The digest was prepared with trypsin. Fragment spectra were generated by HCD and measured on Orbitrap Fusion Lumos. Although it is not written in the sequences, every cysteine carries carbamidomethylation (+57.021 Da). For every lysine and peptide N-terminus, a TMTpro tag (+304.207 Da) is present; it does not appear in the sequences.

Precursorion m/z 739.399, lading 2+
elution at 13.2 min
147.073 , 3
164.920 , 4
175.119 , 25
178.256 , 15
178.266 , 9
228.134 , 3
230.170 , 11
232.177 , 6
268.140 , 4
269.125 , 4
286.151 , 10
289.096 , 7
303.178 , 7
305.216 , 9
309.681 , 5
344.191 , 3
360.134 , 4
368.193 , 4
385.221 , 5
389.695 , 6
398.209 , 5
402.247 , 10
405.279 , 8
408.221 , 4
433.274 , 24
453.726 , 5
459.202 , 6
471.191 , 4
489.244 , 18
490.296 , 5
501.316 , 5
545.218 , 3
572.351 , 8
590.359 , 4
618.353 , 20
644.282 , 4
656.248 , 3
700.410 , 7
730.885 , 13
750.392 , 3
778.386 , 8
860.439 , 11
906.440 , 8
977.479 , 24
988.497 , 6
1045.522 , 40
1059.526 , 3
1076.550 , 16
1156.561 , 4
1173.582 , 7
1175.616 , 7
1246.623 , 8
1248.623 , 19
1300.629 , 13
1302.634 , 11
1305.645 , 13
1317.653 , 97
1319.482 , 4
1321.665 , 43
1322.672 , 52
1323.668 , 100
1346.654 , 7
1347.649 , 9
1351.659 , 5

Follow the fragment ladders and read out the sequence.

Converting the precursor at m/z 739.399 (2+) to neutral mass gives 1476.783 Da.

The y ladder begins at 19.018 (water plus a proton) and is read from the C-terminus:
y1 175.119: +156.101 = R
y2 303.178: +128.059 = Q
y3 402.247: +99.069 = V
y4 501.316: +99.069 = V
y5 572.351: +71.035 = A
y6 700.410: +128.059 = Q
y7 860.439: +160.029 = C(+57.02)
y8 988.497: +128.058 = Q
y9 1045.522: +57.025 = G
From the last y ion to the whole peptide (MH+): 432.27 = Q with the terminal +304.21

b-ion series, N-terminus onward, starting at 1.007 (a proton):
b1 433.274: +432.267 = Q with the terminal +304.21
b2 490.296: +57.022 = G
b3 618.353: +128.057 = Q
b4 778.386: +160.033 = C(+57.02)
b5 906.440: +128.054 = Q
b6 977.479: +71.039 = A
b7 1076.550: +99.071 = V
b8 1175.616: +99.066 = V
Going from the last b ion to the whole peptide (MH+ minus water): 284.16 = a gap that may be Q + R (this step gives no order)

The peptide comes out as QGQCQAVVQR, calculated mass 1476.779 Da.

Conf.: 0.99
What each peak is: 175.119 y1; 286.151 y2-NH3; 303.178 y2; 305.216 tag ion; 360.134 int. CQA; 385.221 y3-NH3; 402.247 y3; 405.279 a1; 433.274 b1; 459.202 int. CQAV; 490.296 b2; 501.316 y4; 572.351 y5; 590.359 a3; 618.353 b3; 700.410 y6; 730.885 precursor-NH3^2+; 750.392 a4; 778.386 b4; 860.439 y7; 906.440 b5; 977.479 b6; 988.497 y8; 1045.522 y9; 1059.526 b7-NH3; 1076.550 b7; 1175.616 b8